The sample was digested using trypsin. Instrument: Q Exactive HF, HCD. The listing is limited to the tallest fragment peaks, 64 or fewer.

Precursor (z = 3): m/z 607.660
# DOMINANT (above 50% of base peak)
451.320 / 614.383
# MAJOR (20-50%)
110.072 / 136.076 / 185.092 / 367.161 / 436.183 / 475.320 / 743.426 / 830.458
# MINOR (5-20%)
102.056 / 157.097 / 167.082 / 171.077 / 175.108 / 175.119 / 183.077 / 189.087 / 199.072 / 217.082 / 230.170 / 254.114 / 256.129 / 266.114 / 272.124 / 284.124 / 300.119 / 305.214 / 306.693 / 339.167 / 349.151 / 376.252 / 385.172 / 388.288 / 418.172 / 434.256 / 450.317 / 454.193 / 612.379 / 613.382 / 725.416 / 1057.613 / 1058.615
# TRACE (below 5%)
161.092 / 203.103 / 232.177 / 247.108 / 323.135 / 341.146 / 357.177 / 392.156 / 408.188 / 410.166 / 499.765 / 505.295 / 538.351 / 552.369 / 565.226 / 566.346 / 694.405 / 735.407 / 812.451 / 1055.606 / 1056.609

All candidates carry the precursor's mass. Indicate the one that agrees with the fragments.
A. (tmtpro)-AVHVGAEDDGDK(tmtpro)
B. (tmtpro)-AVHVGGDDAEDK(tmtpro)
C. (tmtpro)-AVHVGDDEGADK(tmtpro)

Option: C; peptide: (tmtpro)-AVHVGDDEGADK(tmtpro). Matches among the b and y ions: 6 for A, 6 for B and 8 for C.

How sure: secure
Matched peaks:
m/z 451.320: y1
m/z 110.072: imm. H
m/z 475.320: b2
m/z 306.693: b3++
m/z 305.214: tag ion
m/z 102.056: imm. E
m/z 376.252: b1
m/z 612.379: b3
m/z 272.124: internal VGD
m/z 694.405: y4
m/z 499.765: b7++
m/z 566.346: y2